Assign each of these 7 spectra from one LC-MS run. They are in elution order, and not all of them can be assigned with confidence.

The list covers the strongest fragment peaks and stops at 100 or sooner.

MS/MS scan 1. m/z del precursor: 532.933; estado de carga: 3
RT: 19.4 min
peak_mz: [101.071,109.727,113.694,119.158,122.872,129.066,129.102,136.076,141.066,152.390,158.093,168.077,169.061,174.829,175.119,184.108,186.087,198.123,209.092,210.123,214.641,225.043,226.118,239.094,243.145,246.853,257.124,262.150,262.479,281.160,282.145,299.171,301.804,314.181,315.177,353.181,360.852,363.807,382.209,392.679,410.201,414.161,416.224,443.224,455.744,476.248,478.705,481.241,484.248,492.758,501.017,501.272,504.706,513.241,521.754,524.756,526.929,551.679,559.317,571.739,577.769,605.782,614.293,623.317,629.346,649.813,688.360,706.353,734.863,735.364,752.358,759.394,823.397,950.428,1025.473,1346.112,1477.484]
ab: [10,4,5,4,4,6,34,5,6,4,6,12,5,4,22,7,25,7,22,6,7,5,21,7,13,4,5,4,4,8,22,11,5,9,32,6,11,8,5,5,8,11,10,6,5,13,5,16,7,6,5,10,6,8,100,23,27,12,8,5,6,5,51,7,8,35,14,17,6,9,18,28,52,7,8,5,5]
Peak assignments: 175.119 = y1+ +R, 416.224 = y4+ +P[Oxidation]GA, 629.346 = y6+ +GR, 315.177 = y6++, 521.754 = y10++, 614.293 = y12++ +GQ, 649.813 = y13++ +A, 706.353 = y14++ +L, 734.863 = y15++ +G, 186.087 = b2+ +QG, 299.171 = b3+ +L, 513.241 = y10-NH3++, 605.782 = y12-NH3++, 168.077 = b2-H2O+, 169.061 = b2-NH3+, 281.160 = b3-H2O+, 282.145 = b3-NH3+, 353.181 = b4-NH3+, 410.201 = b5-NH3+, 950.428 = b10-H2O+, 101.071 = a1+, 158.093 = a2+, 526.929 = p-H2O+++, 129.066 = internal AG, 257.124 = internal AGQ, 414.161 = internal P[Oxidation]GQD, 735.364 = y15++ M+1
Plausible peptides:
#1 QGLAGQP[Oxidation]GQDGRP[Oxidation]GAR	70%

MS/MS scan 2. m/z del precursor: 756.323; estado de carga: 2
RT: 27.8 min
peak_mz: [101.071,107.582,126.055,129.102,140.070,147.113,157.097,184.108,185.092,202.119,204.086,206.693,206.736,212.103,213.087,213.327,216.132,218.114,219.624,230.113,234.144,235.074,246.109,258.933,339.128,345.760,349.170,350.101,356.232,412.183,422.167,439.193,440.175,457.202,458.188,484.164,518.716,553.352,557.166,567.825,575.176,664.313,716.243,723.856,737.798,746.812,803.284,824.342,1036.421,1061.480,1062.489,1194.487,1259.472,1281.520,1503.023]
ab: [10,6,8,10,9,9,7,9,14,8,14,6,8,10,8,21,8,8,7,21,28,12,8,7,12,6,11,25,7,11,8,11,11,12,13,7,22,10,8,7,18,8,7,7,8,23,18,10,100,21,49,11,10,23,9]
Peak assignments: 147.113 = y1+ +K, 234.144 = y2+ +S, 349.170 = y3+ +D, 664.313 = y6+ +SDI, 824.342 = y7+ +C[Carbamidomethyl], 1036.421 = y9+ +PD, 518.716 = y9++, 1194.487 = y11+ +GT, 1281.520 = y12+ +S, 230.113 = b2+ +QT, 129.102 = y1-H2O+, 216.132 = y2-H2O+, 212.103 = b2-H2O+, 213.087 = b2-NH3+, 457.202 = b5-H2O+, 458.188 = b5-NH3+, 1259.472 = b12-H2O+, 101.071 = a1+, 202.119 = a2+, 746.812 = p-H2O++, 246.109 = internal TSG, 575.176 = internal PDC[Carbamidomethyl]SD
Plausible peptides:
#1 QTSGTPDC[Carbamidomethyl]SDIDSK isolated at M+1	99%

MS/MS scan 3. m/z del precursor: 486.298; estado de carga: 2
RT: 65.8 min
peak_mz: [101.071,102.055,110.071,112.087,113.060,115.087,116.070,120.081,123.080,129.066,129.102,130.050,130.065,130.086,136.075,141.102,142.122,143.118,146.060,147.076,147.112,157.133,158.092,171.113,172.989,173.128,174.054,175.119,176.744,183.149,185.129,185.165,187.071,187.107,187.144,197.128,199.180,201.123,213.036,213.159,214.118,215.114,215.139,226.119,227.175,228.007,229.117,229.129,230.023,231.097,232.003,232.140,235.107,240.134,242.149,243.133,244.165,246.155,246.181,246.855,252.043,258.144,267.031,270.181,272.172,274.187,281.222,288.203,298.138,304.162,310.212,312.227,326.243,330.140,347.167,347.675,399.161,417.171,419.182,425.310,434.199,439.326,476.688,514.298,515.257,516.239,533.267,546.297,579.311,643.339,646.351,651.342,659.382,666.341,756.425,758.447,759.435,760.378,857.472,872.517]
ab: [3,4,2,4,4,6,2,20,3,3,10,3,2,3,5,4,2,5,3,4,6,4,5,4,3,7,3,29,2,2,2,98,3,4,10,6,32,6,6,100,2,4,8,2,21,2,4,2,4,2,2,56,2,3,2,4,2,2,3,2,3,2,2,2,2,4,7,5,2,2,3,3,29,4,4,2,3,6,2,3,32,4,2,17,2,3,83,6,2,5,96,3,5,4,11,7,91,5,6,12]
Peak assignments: 175.119 = y1+ +R, 232.140 = y2+ +G, 347.167 = y3+ +D, 434.199 = y4+ +S, 533.267 = y5+ +V, 646.351 = y6+ +L, 759.435 = y7+ +I, 872.517 = y8+ +L, 213.159 = b2+ +VL, 326.243 = b3+ +I, 439.326 = b4+ +L, 158.092 = y1-NH3+, 215.114 = y2-NH3+, 330.140 = y3-NH3+, 417.171 = y4-NH3+, 515.257 = y5-H2O+, 516.239 = y5-NH3+, 185.165 = a2+, 187.107 = internal VS, 199.180 = internal LI-CO, 227.175 = internal LI, 112.087 = R-NH3 immonium
Plausible peptides:
#1 VLILVSDGR	99%

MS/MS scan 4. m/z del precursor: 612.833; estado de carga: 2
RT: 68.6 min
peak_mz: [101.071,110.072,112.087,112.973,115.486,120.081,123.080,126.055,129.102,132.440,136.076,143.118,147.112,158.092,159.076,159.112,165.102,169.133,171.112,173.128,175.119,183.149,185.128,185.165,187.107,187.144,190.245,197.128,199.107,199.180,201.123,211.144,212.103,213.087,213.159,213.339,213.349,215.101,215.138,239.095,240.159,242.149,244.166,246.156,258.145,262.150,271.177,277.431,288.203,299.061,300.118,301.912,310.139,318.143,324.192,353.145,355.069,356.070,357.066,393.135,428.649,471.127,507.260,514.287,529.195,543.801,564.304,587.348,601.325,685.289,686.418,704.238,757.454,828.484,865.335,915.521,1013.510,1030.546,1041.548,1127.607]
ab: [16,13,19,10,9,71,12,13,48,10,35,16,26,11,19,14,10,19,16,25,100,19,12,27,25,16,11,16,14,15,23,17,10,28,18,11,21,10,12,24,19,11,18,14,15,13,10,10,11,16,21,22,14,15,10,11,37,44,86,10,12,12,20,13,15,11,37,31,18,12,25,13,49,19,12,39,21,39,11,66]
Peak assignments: 175.119 = y1+ +R, 288.203 = y2+ +L, 587.348 = y5+ +AEV, 686.418 = y6+ +V, 757.454 = y7+ +A, 828.484 = y8+ +A, 915.521 = y9+ +S, 1030.546 = y10+ +D, 1127.607 = y11+ +P, 564.304 = y11++, 310.139 = b3+ +PPD, 158.092 = y1-NH3+, 271.177 = y2-NH3+, 1013.510 = y10-NH3+, 507.260 = y10-NH3++, 242.149 = internal AAV, 300.118 = internal PDS, 112.087 = R-NH3 immonium
Plausible peptides:
#1 PPDSAAVAEVLR	99%

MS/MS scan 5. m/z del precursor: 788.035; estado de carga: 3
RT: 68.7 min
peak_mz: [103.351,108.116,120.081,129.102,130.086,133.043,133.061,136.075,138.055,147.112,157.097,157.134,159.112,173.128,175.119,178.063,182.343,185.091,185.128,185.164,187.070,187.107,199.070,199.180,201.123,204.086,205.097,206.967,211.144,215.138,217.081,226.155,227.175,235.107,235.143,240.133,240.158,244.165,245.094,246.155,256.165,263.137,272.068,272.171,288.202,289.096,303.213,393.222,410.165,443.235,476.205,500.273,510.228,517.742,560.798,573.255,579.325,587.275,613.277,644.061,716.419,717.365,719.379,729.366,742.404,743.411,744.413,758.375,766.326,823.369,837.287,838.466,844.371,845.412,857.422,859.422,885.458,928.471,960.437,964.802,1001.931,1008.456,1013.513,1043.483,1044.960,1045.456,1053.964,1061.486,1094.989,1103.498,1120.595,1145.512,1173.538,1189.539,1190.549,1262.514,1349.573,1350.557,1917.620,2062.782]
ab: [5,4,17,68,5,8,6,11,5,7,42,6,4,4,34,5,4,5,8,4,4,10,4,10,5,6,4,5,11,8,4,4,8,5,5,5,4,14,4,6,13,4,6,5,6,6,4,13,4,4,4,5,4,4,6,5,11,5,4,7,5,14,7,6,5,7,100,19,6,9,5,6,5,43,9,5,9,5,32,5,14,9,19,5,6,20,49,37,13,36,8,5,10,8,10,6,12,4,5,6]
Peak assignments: 175.119 = y1+ +R, 246.155 = y2+ +A, 393.222 = y3+ +F, 157.097 = b2+ +GV, 885.458 = b8+, 443.235 = b8++, 1013.513 = b9+ +Q, 1173.538 = b10+ +C[Carbamidomethyl], 587.275 = b10++, 1043.483 = y17-H2O++, 240.133 = b3-H2O+, 129.102 = a2+, 120.081 = F immonium, 133.043 = C(cam) immonium, 136.075 = Y immonium
Plausible peptides:
#1 GVTSWRPTQC[Carbamidomethyl]Q[Deamidated]TDSYTVFAR isolated at M+1	65%
#2 GVTSWRPTQC[Carbamidomethyl]QTDSYTVFAR isolated at M+2	10%

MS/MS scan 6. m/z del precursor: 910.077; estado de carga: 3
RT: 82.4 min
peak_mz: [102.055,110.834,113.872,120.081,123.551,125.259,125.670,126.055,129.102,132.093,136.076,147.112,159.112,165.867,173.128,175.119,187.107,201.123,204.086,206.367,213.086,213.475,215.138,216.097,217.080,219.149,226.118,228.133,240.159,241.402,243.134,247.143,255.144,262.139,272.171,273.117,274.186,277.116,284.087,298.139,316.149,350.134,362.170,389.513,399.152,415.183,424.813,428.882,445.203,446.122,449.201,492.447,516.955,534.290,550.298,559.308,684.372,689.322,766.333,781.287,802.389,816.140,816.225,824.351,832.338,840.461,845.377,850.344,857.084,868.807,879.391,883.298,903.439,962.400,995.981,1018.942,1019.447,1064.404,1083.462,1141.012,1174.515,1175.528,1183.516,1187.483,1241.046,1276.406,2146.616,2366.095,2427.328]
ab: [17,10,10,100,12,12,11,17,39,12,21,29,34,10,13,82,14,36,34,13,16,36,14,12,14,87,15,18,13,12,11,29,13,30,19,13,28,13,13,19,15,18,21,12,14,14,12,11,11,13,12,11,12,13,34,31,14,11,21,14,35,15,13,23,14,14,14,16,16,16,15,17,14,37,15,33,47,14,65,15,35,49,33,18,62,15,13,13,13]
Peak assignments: 147.112 = y1+ +K, 262.139 = y2+ +D, 559.308 = y5+ +SPI, 766.333 = y13++, 962.400 = y16++ +NYD, 1018.942 = y17++ +I, 1083.462 = y18++ +E, 1183.516 = y20++ +SL, 247.143 = b2+ +VF, 362.170 = b3+ +D, 449.201 = b4+ +S, 129.102 = y1-H2O+, 1174.515 = y20-H2O++, 219.149 = a2+, 298.139 = internal DSL-H2O, 316.149 = internal DSL, 350.134 = internal FDS, 102.055 = E immonium, 120.081 = F immonium, 136.076 = Y immonium, 1019.447 = y17++ M+1
Plausible peptides:
#1 VFDSLEINYDAC[Carbamidomethyl]PRDEEDSPIDK isolated at M+1	90%

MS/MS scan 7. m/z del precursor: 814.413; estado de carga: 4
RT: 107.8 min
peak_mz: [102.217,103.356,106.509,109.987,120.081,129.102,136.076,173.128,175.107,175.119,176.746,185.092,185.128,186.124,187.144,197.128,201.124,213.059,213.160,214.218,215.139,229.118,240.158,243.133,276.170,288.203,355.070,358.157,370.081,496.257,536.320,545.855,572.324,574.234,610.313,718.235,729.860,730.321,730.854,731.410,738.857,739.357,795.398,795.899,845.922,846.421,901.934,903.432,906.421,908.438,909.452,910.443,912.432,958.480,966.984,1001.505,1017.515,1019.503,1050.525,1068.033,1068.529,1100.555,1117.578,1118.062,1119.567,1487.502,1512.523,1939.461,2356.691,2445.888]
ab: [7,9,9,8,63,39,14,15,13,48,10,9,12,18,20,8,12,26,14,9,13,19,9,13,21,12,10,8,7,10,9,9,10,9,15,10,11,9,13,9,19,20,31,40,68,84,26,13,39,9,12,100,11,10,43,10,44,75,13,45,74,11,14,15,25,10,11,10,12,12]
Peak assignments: 175.119 = y1+ +R, 288.203 = y2+ +I, 536.320 = y4+ +FT, 908.438 = y7+ +ENE, 738.857 = y12++, 795.398 = y13++ +L, 845.922 = y14++ +T, 910.443 = y15++ +E, 966.984 = y16++ +L, 1017.515 = y17++ +T, 1068.033 = y18++ +T, 276.170 = b2+ +FK, 906.421 = b8+, 1019.503 = b9+ +L, 610.313 = b11++ +VT, 901.934 = y15-NH3++, 958.480 = y16-NH3++, 186.124 = b3-H2O++, 1100.555 = b10-H2O+, 173.128 = internal VT-CO, 187.144 = internal TL-CO, 197.128 = internal TL-H2O, 201.124 = internal VT, 213.160 = internal LV, 215.139 = internal TL, 229.118 = internal ID, 243.133 = internal LE, 120.081 = F immonium, 739.357 = y12++ M+1, 795.899 = y13++ M+1, 846.421 = y14++ M+1, 1068.529 = y18++ M+1
Plausible peptides:
#1 FKIDQ[Deamidated]DTGLVTTLETLEREGPENEFTIR isolated at M+2	90%

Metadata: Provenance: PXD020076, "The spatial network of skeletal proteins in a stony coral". The sample under study is from Stylophora pistillata. The study maps spatial protein–protein interactions among the organic matrix proteins embedded in the skeleton of the stony coral Stylophora pistillata. Cleaned, powdered skeleton was chemically cross-linked with BS3, then decalcified in EDTA, giving EDTA-soluble and EDTA-insoluble protein fractions. Cross-linked peptides were identified by tandem mass spectrometry to build interaction networks. Sample conditions: material: skeleton (cleaned skeletal powder); treatment: BS3 cross-linking; extract: EDTA-insoluble skeletal organic matrix. The digestion used trypsin. MS/MS acquired on Q Exactive HF.